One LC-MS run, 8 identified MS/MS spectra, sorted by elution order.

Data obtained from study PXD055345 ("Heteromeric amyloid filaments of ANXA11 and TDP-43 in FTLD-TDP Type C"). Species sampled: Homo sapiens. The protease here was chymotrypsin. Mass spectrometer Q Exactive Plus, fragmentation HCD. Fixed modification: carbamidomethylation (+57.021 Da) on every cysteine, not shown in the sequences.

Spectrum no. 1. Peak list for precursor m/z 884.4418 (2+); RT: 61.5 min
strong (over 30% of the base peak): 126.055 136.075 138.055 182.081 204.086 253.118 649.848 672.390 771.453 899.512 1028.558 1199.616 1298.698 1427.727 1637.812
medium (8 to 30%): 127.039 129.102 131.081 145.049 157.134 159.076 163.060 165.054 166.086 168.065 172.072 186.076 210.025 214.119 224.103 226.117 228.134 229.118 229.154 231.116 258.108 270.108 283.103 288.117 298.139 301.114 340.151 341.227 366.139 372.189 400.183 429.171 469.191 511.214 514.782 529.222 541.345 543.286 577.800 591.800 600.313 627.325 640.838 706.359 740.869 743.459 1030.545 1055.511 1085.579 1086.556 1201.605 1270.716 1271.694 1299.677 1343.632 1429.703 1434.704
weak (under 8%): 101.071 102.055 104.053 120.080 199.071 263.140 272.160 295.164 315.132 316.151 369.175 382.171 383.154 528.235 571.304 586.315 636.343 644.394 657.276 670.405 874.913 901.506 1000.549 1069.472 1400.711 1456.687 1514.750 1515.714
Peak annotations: 182.081 is y1, 253.118 is y2, 340.151 is y3, 469.191 is y4, 341.227 is b3, 541.345 is b5, 672.390 is b6, 771.453 is b7, 899.512 is b8, 1028.558 is b9, 514.782 is b9^2+, 1085.579 is b10, 543.286 is b10^2+, 1199.616 is b11, 600.313 is b11^2+, 1298.698 is b12, 649.848 is b12^2+, 1427.727 is b13, 1514.750 is b14, 591.800 is b11-17^2+, 640.838 is b12-18^2+, 157.134 is a2, 644.394 is a6, 743.459 is a7, 131.081 is SA-28 internal, 159.076 is SA internal, 172.072 is GN internal, 214.119 is NV internal, 228.134 is VQ internal, 229.118 is VE internal, 231.116 is VM internal, 258.108 is QE internal, 270.108 is ESA-18 internal, 283.103 is EGN-18 internal, 288.117 is ESA internal, 298.139 is VES-18 internal, 301.114 is EGN internal, 315.132 is QEG internal, 316.151 is VES internal, 400.183 is EGNV internal, 429.171 is QEGN internal, 101.071 is Imm-Q, 102.055 is Imm-E, 104.053 is Imm-M, 136.075 is Imm-Y
Best hit: IARTVMVQEGNVESAY via the M+1 peak, probability 0.99
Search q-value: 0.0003
From protein: Small ribosomal subunit protein bS21m (MRPS21, P82921)
Measured neutral mass: 1766.869 Da (M+1 peak)

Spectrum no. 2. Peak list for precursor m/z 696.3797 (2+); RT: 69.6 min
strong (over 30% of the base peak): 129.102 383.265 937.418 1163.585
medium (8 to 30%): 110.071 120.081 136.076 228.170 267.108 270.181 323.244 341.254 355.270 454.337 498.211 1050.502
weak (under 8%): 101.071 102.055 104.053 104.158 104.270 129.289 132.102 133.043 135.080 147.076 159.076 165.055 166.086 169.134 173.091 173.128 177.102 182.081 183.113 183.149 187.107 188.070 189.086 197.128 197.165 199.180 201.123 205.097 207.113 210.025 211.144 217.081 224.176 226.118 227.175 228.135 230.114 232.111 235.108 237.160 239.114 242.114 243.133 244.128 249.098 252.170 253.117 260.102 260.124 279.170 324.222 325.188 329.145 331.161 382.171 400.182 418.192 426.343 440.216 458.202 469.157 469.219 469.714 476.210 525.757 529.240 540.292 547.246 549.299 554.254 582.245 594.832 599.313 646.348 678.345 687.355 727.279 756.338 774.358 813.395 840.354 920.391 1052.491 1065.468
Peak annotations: 182.081 is y1, 498.211 is y3, 727.279 is y5, 937.418 is y7, 1050.502 is y8, 525.757 is y8^2+, 1163.585 is y9, 646.348 is y10^2+, 228.170 is b2, 341.254 is b3, 454.337 is b4, 920.391 is y7-17, 211.144 is b2-17, 323.244 is b3-18, 426.343 is a4, 199.180 is LL-28 internal, 227.175 is LL internal, 228.135 is LN internal, 325.188 is PLN internal, 355.270 is KLL internal, 440.216 is PLND internal, 133.043 is Imm-C(cam), 136.076 is Imm-Y
Best hit: VKLLPLNDCRY via the M+1 peak, probability 0.99
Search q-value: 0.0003
From protein: Cofilin-2 (CFL2, Q9Y281)
Measured neutral mass: 1390.745 Da (M+1 peak)

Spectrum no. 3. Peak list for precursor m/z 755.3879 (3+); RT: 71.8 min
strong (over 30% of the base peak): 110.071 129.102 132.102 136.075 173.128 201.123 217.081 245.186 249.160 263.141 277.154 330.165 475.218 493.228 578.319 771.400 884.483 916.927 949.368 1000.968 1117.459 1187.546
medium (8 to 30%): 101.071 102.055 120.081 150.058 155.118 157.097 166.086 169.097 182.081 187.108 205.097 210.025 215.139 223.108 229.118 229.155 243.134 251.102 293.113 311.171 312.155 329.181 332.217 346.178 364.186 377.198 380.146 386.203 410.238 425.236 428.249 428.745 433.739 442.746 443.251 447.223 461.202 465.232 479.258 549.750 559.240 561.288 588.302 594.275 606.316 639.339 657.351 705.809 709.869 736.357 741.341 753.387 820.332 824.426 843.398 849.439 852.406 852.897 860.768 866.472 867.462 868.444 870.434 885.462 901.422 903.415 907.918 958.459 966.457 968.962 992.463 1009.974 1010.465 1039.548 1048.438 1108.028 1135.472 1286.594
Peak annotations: 132.102 is y1, 245.186 is y2, 332.217 is y3, 329.181 is b3, 428.249 is b4, 657.351 is b6, 771.400 is b7, 386.203 is b7^2+, 884.483 is b8, 442.746 is b8^2+, 852.406 is b15^2+, 916.927 is b16^2+, 966.457 is b17^2+, 1009.974 is b18^2+, 311.171 is b3-18, 312.155 is b3-17, 410.238 is b4-18, 639.339 is b6-18, 753.387 is b7-18, 377.198 is b7-18^2+, 866.472 is b8-18, 867.462 is b8-17, 433.739 is b8-18^2+, 843.398 is b15-18^2+, 907.918 is b16-18^2+, 1000.968 is b18-18^2+, 102.055 is a1, 330.165 is TEV internal, 101.071 is Imm-Q, 443.251 is b8^2+ isotope
Best hit: EAKVTQNLPM(ox)KEGCTEVSLL via the M+1 peak, probability 0.90
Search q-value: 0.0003
From protein: Heterogeneous nuclear ribonucleoprotein U-like protein 2 (HNRNPUL2, Q1KMD3)
Measured neutral mass: 2263.142 Da (M+1 peak)

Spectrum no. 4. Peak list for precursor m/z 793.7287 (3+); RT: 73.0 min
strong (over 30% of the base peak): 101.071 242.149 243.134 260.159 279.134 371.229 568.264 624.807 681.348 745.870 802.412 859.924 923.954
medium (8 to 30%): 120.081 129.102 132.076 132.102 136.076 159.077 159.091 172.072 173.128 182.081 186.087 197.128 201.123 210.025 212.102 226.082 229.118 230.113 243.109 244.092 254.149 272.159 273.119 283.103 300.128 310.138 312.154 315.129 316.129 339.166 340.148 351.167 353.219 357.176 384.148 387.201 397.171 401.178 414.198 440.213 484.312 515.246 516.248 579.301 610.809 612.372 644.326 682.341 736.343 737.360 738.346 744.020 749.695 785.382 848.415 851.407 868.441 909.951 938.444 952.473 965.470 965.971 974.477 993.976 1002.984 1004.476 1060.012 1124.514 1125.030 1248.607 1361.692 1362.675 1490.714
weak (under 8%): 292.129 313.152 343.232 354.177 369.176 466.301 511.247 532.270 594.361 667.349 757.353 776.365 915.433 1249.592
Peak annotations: 132.102 is y1, 260.159 is y2, 532.270 is y5, 186.087 is b2, 315.129 is b3, 414.198 is b4, 736.343 is b7, 568.264 is b10^2+, 1248.607 is b11, 624.807 is b11^2+, 1361.692 is b12, 681.348 is b12^2+, 745.870 is b13^2+, 802.412 is b14^2+, 859.924 is b15^2+, 923.954 is b16^2+, 974.477 is b17^2+, 1002.984 is b18^2+, 1060.012 is b19^2+, 242.149 is y2-18, 243.134 is y2-17, 357.176 is y3-17, 515.246 is y5-17, 757.353 is y7-18, 397.171 is b4-17, 737.360 is b13-17^2+, 851.407 is b15-17^2+, 915.433 is b16-17^2+, 965.470 is b17-18^2+, 965.971 is b17-17^2+, 993.976 is b18-18^2+, 159.077 is TG internal, 172.072 is GN internal, 201.123 is EV-28 internal, 212.102 is QT-18 internal, 226.082 is NE-18 internal, 229.118 is EV internal, 230.113 is QT internal, 243.109 is NQ internal, 244.092 is NE internal, 273.119 is TGN internal, 300.128 is GNQ internal, 401.178 is QTGN internal, 101.071 is Imm-Q, 516.248 is y5-17 isotope
Best hit: ANEVNAHRDQIIELDQTGNQL via the M+1 peak, probability 0.99
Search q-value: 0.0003
From protein: Microtubule-actin cross-linking factor 1, isoforms 6/7 (MACF1, O94854)
Measured neutral mass: 2378.164 Da (M+1 peak)

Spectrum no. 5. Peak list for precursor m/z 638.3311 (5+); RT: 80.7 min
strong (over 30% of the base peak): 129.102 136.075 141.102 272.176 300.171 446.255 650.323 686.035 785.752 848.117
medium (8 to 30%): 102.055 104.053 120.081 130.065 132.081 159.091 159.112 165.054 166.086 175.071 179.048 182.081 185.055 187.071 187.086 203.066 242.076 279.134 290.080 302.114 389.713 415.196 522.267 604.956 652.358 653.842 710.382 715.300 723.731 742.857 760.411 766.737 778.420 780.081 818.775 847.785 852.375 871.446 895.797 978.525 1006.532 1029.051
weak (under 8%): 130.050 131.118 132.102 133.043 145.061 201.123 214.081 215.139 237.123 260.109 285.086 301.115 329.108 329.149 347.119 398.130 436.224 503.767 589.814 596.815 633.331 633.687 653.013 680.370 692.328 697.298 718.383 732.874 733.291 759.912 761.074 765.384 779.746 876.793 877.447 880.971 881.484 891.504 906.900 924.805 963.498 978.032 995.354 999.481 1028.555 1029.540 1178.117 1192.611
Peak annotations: 182.081 is y1, 279.134 is y2, 522.267 is y4, 650.323 is y5, 778.420 is y6, 389.713 is y6^2+, 891.504 is y7, 446.255 is y7^2+, 1006.532 is y8, 503.767 is y8^2+, 596.815 is y10^2+, 653.842 is y11^2+, 436.224 is y11^3+, 710.382 is y12^2+, 759.912 is y13^2+, 978.032 is y17^2+, 652.358 is y17^3+, 1028.555 is y18^2+, 686.035 is y18^3+, 723.731 is y19^3+, 766.737 is y20^3+, 1178.117 is y21^2+, 785.752 is y21^3+, 818.775 is y22^3+, 847.785 is y23^3+, 876.793 is y24^3+, 895.797 is y25^3+, 924.805 is y26^3+, 300.171 is b2, 415.196 is b3, 760.411 is y6-18, 715.300 is b7-18, 272.176 is a2, 145.061 is SG internal, 175.071 is SS internal, 185.055 is DS-18 internal, 187.071 is GE internal, 203.066 is DS internal, 215.139 is IT internal, 302.114 is WD internal, 347.119 is DSGS internal, 102.055 is Imm-E, 136.075 is Imm-Y, 159.091 is Imm-W, 848.117 is y23^3+ isotope, 978.525 is y17^2+ isotope, 1029.051 is y18^2+ isotope
Best hit: LWDSGSSVGEITGHNKVINSVDIKQSRPY via the M+1 peak, probability 0.99
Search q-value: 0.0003
From protein: WD repeat-containing protein 1 (WDR1, O75083)
Measured neutral mass: 3186.619 Da (M+1 peak)

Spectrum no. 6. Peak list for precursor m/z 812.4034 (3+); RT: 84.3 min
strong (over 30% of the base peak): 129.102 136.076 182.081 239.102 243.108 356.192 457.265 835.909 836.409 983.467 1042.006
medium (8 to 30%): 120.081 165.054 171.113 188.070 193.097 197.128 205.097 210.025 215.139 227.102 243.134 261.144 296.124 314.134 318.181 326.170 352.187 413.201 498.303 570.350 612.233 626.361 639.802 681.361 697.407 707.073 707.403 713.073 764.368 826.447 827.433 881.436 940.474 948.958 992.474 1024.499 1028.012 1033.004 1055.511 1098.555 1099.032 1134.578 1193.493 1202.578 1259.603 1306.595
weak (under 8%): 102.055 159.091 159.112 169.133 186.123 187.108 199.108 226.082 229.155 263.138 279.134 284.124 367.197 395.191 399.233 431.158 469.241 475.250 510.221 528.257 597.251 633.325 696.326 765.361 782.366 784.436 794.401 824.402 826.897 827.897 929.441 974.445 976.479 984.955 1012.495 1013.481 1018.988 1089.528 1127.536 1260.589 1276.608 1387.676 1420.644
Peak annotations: 182.081 is y1, 239.102 is y2, 352.187 is y3, 243.134 is b2, 399.233 is b3, 498.303 is b4, 626.361 is b5, 826.447 is b7, 1055.511 is b9, 528.257 is b9^2+, 1202.578 is b10, 1259.603 is b11, 835.909 is b15^2+, 948.958 is b17^2+, 992.474 is b18^2+, 1042.006 is b19^2+, 1098.555 is b20^2+, 826.897 is b15-18^2+, 983.467 is b18-18^2+, 1033.004 is b19-18^2+, 102.055 is a1, 215.139 is a2, 159.112 is SV-28 internal, 171.113 is IG internal, 186.123 is GK internal, 187.108 is SV internal, 199.108 is PE-28 internal, 205.097 is FG internal, 227.102 is PE internal, 284.124 is GPE internal, 296.124 is PES-18 internal, 314.134 is PES internal, 413.201 is PESV internal, 120.081 is Imm-F, 136.076 is Imm-Y, 836.409 is b15^2+ isotope
Best hit: EIRVQAENDFGKGPEPESVIGY via the M+1 peak, probability 0.99
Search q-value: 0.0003
From protein: Neurofascin (NFASC, O94856)
Measured neutral mass: 2434.188 Da (M+1 peak)

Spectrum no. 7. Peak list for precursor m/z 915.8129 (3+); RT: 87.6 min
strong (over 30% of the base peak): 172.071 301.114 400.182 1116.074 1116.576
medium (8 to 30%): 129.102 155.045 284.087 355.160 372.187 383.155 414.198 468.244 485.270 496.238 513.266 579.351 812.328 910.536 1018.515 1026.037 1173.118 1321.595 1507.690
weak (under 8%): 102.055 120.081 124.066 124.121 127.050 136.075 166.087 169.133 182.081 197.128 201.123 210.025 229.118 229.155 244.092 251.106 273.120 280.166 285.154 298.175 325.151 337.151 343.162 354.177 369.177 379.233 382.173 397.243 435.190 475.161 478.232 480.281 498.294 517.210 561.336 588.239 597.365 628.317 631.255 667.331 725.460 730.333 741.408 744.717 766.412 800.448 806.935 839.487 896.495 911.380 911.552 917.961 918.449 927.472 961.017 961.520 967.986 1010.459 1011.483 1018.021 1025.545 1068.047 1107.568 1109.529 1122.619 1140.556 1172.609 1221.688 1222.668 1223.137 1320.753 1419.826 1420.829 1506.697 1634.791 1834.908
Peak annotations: 182.081 is y1, 812.328 is y6, 1010.459 is y8, 1109.529 is y9, 1321.595 is y11, 1506.697 is y13, 1634.791 is y14, 1834.908 is y16, 917.961 is y16^2+, 1018.021 is y18^2+, 1116.074 is y20^2+, 1172.609 is y21^2+, 172.071 is b2, 301.114 is b3, 400.182 is b4, 513.266 is b5, 1107.568 is y20-17^2+, 155.045 is b2-17, 284.087 is b3-17, 382.173 is b4-18, 383.155 is b4-17, 496.238 is b5-17, 273.120 is a3, 372.187 is a4, 485.270 is a5, 280.166 is PVT-18 internal, 298.175 is PVT internal, 325.151 is NEV-18 internal, 343.162 is NEV internal, 397.243 is PVTV internal, 498.294 is PVTVT internal, 102.055 is Imm-E, 136.075 is Imm-Y, 1018.515 is y18^2+ isotope, 1116.576 is y20^2+ isotope, 1173.118 is y21^2+ isotope, 1507.690 is y13 isotope
Best hit: GNEVIPVTVTVKGQPDVVVKEDEEY via the M+2 peak, probability 0.90
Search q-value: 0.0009
From protein: Acetyl-CoA acetyltransferase, mitochondrial (ACAT1, P24752)
Measured neutral mass: 2744.417 Da (M+2 peak)

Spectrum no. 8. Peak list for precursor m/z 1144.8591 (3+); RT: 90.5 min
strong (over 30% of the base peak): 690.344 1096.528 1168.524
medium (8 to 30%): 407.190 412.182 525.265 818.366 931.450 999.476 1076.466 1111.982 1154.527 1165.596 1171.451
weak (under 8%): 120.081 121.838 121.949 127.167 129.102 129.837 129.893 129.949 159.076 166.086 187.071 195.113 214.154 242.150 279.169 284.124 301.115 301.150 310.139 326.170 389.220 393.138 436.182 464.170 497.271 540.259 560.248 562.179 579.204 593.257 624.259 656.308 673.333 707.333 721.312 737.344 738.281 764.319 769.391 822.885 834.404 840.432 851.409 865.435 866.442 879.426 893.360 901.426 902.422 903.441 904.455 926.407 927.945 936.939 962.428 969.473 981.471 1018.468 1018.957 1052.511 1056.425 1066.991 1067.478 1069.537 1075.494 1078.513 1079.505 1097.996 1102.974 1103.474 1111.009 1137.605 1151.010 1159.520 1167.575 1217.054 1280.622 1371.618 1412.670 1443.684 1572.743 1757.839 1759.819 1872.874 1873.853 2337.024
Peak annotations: 166.086 is y1, 279.169 is y2, 690.344 is y6, 902.422 is y8, 999.476 is y9, 1096.528 is y10, 187.071 is b2, 301.115 is b3, 579.204 is b5, 764.319 is b7, 893.360 is b8, 1056.425 is b9, 1171.451 is b10, 926.407 is b16^2+, 1018.957 is b18^2+, 1076.466 is b19^2+, 1111.982 is b20^2+, 1168.524 is b21^2+, 1217.054 is b22^2+, 1371.618 is b25^2+, 389.220 is y3-18, 981.471 is y9-18, 1078.513 is y10-18, 1079.505 is y10-17, 562.179 is b5-17, 1102.974 is b20-18^2+, 1103.474 is b20-17^2+, 1159.520 is b21-18^2+, 159.076 is a2, 195.113 is PP internal, 214.154 is QI-28 internal, 242.150 is QI internal, 284.124 is PGE internal, 301.150 is DGK internal, 310.139 is PPD internal, 326.170 is PVE internal, 393.138 is NYD internal, 407.190 is PPPD internal, 412.182 is PGEQ internal, 525.265 is PGEQI internal, 593.257 is PPDPGE internal, 624.259 is PDPGEQ internal, 120.081 is Imm-F
Best hit: DANYDGKEYDPVEARQGQDAIPPPDPGEQIF via the M+1 peak, probability 0.99
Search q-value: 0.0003
From protein: Microtubule-associated protein RP/EB family member 2 (MAPRE2, Q15555)
Measured neutral mass: 3431.555 Da (M+1 peak)